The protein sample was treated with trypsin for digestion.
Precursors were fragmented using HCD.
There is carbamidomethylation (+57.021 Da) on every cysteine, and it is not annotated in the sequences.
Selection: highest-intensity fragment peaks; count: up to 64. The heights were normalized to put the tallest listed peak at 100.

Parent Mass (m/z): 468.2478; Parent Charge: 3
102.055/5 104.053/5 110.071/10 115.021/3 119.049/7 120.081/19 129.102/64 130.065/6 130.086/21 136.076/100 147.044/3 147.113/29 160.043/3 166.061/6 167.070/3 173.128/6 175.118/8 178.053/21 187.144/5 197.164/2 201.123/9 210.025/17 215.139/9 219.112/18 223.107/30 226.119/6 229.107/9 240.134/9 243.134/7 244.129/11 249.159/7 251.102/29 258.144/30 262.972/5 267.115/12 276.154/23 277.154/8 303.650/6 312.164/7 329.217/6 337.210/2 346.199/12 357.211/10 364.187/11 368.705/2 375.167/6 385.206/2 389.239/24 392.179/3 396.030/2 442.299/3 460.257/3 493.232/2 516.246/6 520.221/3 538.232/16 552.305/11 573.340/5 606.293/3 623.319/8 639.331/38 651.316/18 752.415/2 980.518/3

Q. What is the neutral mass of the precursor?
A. From (m/z − 1.00728) × 3 we get 1401.722 Da.

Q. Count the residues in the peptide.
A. Residue count: 11.

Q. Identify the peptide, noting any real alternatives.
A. YMKDLISYLEK 0.99

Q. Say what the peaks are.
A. {"imm E": 102.055, "imm M": 104.053, "y_1-H2O": 129.102, "y_1-NH3": 130.086, "imm Y": 136.076, "y_1": 147.113, "internal IS-CO": 173.128, "internal IS": 201.123, "internal LE-CO": 215.139, "internal SY-CO": 223.107, "internal LE": 243.134, "internal KD": 244.129, "internal YL-CO": 249.159, "internal SY": 251.102, "y_2-H2O": 258.144, "a_2": 267.115, "y_2": 276.154, "internal YL": 277.154, "internal KDL": 357.211, "internal ISY": 364.187, "internal MKD": 375.167, "y_3": 389.239, "internal SYLE": 493.232, "b_4-H2O": 520.221, "b_4": 538.232, "y_4": 552.305, "a_5": 623.319, "y_5": 639.331, "b_5": 651.316, "y_6": 752.415, "y_8": 980.518}

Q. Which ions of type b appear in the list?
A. b4 and b5.

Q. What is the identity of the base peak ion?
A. m/z 136.076: imm Y, the immonium ion of tyrosine.